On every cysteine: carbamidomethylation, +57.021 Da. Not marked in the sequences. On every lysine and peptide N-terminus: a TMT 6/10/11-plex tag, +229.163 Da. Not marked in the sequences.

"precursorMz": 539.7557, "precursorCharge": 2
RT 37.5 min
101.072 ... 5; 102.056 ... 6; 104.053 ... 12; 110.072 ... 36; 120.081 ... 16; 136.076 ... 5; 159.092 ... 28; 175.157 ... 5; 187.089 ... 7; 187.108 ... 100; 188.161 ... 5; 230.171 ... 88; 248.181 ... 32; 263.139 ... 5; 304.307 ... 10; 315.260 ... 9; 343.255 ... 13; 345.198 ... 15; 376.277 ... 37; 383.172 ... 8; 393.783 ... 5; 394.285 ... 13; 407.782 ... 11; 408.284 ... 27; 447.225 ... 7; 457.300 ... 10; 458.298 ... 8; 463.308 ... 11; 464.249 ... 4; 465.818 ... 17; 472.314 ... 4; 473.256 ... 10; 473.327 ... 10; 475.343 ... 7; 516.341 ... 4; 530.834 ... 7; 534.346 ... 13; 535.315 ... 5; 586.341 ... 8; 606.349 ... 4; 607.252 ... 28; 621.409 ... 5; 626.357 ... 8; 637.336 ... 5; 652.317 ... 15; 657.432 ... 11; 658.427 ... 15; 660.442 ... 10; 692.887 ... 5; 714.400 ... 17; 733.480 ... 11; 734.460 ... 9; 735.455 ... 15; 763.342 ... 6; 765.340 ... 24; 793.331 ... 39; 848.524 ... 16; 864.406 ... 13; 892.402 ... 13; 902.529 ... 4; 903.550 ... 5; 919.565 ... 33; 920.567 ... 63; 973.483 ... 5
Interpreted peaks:
y(2) 187.108
b(2) 447.225
b(3) 607.252
b(4) 793.331
b(5) 892.402
a(4) 765.340
a(5) 864.406
immonium W 159.092
tag ion 230.171
Likeliest peptide: GCCWVPA
Probability: 85%
Competing matches: other, probability 15%
Elemental formula: C44[13C]4H72N11[15N]O12S2
Calculated monoisotopic mass: 1077.4939 Da
Precursor mass error: +2.8 ppm
Intensity explained: 34%
Bond coverage: 4 of 6
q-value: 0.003
Organism: Rattus norvegicus
Measured neutral mass: 1077.497 Da
Termini: one end was not made by the enzyme

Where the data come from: Species of origin: Rattus norvegicus. Sample conditions: material: adenohypophysis; multiplexed conditions: negative control and GnRH (gonadorelin) treated. Peptides were produced with trypsin as the protease. Tandem mass spectra were obtained on Q Exactive HF by means of HCD fragmentation.